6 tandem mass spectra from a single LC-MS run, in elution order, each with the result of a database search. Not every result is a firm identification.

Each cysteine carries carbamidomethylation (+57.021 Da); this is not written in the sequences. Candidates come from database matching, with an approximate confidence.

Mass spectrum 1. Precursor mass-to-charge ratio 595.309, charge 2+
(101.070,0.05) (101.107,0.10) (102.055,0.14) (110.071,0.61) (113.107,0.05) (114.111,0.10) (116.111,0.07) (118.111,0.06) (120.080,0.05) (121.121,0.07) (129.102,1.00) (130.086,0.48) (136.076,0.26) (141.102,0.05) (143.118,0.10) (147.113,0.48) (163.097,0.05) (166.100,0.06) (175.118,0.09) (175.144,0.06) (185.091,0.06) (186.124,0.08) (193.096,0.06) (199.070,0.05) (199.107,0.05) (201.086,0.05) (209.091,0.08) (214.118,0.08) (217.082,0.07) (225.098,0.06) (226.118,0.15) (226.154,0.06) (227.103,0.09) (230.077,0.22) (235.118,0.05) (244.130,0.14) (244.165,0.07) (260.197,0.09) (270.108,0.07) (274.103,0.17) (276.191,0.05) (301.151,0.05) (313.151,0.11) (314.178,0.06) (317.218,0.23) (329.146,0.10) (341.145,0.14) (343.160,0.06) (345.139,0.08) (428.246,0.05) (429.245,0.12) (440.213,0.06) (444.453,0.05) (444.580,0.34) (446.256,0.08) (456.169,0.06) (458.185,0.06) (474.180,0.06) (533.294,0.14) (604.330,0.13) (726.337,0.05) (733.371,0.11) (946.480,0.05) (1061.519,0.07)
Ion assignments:
- 147.11: y1
- 260.20: y2
- 317.22: y3
- 446.26: y4
- 533.29: y5
- 604.33: y6
- 733.37: y7
- 946.48: y9
- 1061.52: y10
- 244.13: b2
- 129.10: y1-H2O
- 130.09: y1-NH3
- 428.25: y4-H2O
- 226.12: b2-H2O
- 227.10: b2-NH3
- 341.15: b3-NH3
- 440.21: b4-NH3
- 726.34: b7-H2O
- 101.11: a1
- 274.10: internal-SEG
- 329.15: internal-DNV
- 343.16: internal-NVE
- 345.14: internal-ASEG
- 458.19: internal-DNVE
- 102.06: imm. E
Best match: KDNVEASEGIK
Conf.: 0.99
Molecular formula: C49H84N14O20
Explained intensity: 54%
Order not fixed by the main ion series: N3-V4

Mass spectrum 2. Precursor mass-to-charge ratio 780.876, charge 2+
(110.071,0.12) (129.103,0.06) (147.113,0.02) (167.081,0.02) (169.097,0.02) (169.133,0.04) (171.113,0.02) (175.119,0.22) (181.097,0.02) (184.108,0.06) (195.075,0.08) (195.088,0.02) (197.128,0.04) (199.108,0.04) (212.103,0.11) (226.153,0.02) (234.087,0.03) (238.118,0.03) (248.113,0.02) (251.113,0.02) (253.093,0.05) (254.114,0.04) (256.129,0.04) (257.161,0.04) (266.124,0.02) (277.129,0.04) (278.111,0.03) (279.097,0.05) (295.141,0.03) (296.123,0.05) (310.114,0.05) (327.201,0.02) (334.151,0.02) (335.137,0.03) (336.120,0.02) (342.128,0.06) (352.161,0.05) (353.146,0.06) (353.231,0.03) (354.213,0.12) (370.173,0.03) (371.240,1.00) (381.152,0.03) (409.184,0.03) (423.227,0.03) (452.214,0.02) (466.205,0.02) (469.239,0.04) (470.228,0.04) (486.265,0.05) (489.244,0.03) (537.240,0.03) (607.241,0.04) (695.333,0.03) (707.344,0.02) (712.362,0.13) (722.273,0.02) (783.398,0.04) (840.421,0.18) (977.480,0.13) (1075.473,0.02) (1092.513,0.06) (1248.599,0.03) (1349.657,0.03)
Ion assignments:
- 175.12: y1
- 371.24: y3
- 486.27: y4
- 712.36: y6
- 783.40: y7
- 840.42: y8
- 977.48: y9
- 489.24: y9^2
- 1092.51: y10
- 1248.60: y12
- 1349.66: y13
- 212.10: b2
- 370.17: b4
- 469.24: b5
- 1075.47: b11
- 257.16: y2-NH3
- 353.23: y3-H2O
- 354.21: y3-NH3
- 695.33: y6-NH3
- 195.08: b2-NH3
- 295.14: b3-H2O
- 296.12: b3-NH3
- 352.16: b4-H2O
- 353.15: b4-NH3
- 452.21: b5-NH3
- 184.11: a2
- 169.10: internal-AP
- 169.13: internal-PV-CO
- 171.11: internal-PT-CO
- 181.10: internal-PT-H2O
- 195.09: internal-HG
- 197.13: internal-PV
- 199.11: internal-PT
- 238.12: internal-PTG-H2O
- 253.09: internal-DH
- 256.13: internal-PTG
- 266.12: internal-HGA
- 310.11: internal-DHG
- 342.13: internal-PED
- 381.15: internal-DHGA
- 409.18: internal-GVDH
- 470.23: internal-PTGVD
- 110.07: imm. H
Best match: NPTGVDHGAPEDPVR
Conf.: 0.99
Molecular formula: C65H101N21O24
Explained intensity: 84%
Order not fixed by the main ion series: N1-P2, P10-E11, P13-V14

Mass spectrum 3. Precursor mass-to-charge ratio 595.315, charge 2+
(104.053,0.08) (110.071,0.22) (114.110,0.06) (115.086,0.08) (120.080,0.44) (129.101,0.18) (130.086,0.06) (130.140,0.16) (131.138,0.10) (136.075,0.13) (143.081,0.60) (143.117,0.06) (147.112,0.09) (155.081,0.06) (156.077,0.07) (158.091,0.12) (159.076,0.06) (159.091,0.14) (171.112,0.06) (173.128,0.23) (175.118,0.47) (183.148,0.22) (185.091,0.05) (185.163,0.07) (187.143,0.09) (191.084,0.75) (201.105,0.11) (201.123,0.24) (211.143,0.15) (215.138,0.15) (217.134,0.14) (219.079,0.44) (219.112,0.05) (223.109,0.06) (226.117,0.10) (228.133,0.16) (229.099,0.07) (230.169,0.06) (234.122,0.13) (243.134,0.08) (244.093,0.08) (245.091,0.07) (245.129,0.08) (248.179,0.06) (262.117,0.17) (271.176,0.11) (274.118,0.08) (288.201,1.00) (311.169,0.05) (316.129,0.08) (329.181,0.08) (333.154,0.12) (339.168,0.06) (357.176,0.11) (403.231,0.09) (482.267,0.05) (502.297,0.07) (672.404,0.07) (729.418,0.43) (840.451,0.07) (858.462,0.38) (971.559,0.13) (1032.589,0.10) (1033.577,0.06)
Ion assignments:
- 175.12: y1
- 288.20: y2
- 403.23: y3
- 502.30: y4
- 672.40: y6
- 729.42: y7
- 858.46: y8
- 971.56: y9
- 219.08: b2
- 158.09: y1-NH3
- 271.18: y2-NH3
- 840.45: y8-H2O
- 191.08: a2
- 143.12: internal-GL-CO
- 171.11: internal-GL
- 215.14: internal-IE-CO
- 217.13: internal-MI-CO
- 228.13: internal-GGL
- 243.13: internal-IE
- 244.09: internal-EGG
- 245.13: internal-MI
- 357.18: internal-IEGG
- 104.05: imm. M
Best match: SMIEGGLVDLR
Conf.: 0.99
Molecular formula: C50H88N14O17S
Explained intensity: 50%
Order not fixed by the main ion series: S1-M2, G6-L7

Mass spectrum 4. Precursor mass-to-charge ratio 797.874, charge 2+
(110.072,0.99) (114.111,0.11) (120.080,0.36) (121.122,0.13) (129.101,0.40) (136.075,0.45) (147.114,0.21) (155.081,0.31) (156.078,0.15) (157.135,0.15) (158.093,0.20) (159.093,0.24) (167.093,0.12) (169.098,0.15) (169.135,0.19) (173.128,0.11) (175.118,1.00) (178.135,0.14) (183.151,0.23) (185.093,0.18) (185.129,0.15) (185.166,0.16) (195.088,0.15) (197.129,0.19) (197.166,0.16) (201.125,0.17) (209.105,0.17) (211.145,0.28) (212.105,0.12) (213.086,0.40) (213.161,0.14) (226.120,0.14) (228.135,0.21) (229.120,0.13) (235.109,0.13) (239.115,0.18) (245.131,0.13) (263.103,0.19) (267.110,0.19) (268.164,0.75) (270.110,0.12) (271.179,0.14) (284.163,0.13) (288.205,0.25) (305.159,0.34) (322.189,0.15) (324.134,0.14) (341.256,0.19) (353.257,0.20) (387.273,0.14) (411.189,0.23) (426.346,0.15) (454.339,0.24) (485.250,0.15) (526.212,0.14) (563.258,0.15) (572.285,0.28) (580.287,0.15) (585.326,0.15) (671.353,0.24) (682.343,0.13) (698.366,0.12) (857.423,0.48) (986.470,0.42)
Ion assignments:
- 175.12: y1
- 322.19: y2
- 485.25: y3
- 572.29: y4
- 671.35: y5
- 857.42: y6
- 986.47: y7
- 185.13: b2
- 158.09: y1-NH3
- 305.16: y2-NH3
- 157.14: a2
- 110.07: imm. H
- 120.08: imm. F
- 136.08: imm. Y
- 159.09: imm. W
Best match: LADNGHEWVSYFR picked at isotope +1
Conf.: 0.80
Other possibilities: LADN[Deamidated]GHEWVSYFR (prob. 0.15)
The extra dalton could be deamidation or an isotope peak.

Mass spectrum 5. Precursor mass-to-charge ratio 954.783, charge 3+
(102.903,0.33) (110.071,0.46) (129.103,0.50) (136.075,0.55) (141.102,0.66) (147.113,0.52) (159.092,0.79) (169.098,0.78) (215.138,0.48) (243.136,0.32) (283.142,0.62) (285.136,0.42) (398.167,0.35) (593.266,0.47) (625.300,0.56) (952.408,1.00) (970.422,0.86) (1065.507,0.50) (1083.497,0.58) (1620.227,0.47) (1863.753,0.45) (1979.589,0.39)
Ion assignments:
- 147.11: y1
- 625.30: y4
- 593.27: b6
- 970.42: b9
- 1083.50: b10
- 129.10: y1-H2O
- 952.41: b9-H2O
- 1065.51: b10-H2O
- 141.10: internal-AP-CO
- 169.10: internal-AP
- 215.14: internal-TI
- 285.14: internal-HF
- 398.17: internal-PAND
- 110.07: imm. H
- 136.08: imm. Y
- 159.09: imm. W
Best match: ESAPAHFETIIEPANDSSLEVEWYK
Conf.: 0.60

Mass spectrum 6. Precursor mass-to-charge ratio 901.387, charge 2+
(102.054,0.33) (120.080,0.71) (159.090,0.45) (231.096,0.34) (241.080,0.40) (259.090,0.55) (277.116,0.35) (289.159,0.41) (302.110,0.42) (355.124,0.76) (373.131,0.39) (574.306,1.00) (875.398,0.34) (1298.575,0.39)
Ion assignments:
- 289.16: y3
- 574.31: y5
- 875.40: y7
- 1298.58: y10
- 259.09: b2
- 373.13: b3
- 241.08: b2-H2O
- 355.12: b3-H2O
- 102.05: a1
- 231.10: a2
- 277.12: internal-FE
- 302.11: internal-WD
- 120.08: imm. F
- 159.09: imm. W
Best match: EENMFEFWDWVGGR
Conf.: 0.90
Molecular formula: C83H108N20O24S
Explained intensity: 100%
Order not fixed by the main ion series: F5-F7, W8-D9, W10-V11, G12-R14

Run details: Species listed for the study: Rattus norvegicus and Clonorchis sinensis. Sample conditions: time: adult stage. Digest: trypsin. The instrument used was LTQ Orbitrap Elite.